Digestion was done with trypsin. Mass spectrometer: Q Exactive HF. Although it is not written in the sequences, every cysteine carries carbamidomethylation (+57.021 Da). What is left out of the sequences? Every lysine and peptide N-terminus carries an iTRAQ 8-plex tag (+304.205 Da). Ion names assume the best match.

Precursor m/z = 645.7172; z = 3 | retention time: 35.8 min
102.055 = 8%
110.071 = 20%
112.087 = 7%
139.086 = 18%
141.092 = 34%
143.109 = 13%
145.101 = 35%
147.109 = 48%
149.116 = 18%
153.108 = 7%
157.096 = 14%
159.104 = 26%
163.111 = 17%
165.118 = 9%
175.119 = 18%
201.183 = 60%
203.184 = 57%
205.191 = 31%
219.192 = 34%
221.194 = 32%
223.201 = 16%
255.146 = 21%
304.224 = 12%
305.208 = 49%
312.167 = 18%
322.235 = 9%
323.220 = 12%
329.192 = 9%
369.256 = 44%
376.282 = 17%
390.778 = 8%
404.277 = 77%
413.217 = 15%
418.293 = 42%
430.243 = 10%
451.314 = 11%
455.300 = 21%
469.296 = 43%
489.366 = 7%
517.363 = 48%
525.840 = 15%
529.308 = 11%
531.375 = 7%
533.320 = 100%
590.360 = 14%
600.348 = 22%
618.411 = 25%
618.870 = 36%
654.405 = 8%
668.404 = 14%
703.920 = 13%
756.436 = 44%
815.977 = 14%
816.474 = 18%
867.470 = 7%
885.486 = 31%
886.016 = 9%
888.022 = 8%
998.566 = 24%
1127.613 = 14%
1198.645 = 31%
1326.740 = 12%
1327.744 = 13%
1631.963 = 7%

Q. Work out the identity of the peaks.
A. 175.119 [y_1 +R], 329.192 [y_3 +GP], 430.243 [y_4 +T], 529.308 [y_5 +V], 600.348 [y_6 +A], 756.436 [y_8 +GV], 885.486 [y_9 +E], 998.566 [y_10 +L], 1127.613 [y_11 +E], 1198.645 [y_12 +A], 369.256 [b_1(2+) +K], 469.296 [b_3(2+) +AE], 525.840 [b_4(2+) +L], 590.360 [b_5(2+) +E], 618.870 [b_6(2+) +G], 668.404 [b_7(2+) +V], 703.920 [b_8(2+) +A], 255.146 [y_2-NH3], 312.167 [y_3-NH3], 413.217 [y_4-NH3], 867.470 [y_9-H2O], 102.055 [imm(E)], 112.087 [imm(R-NH3)]

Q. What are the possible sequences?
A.
1. KAELEGVAVTGPR (prob. 99%)

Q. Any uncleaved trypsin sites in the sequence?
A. Cleavage did not occur after K1; the total is 1.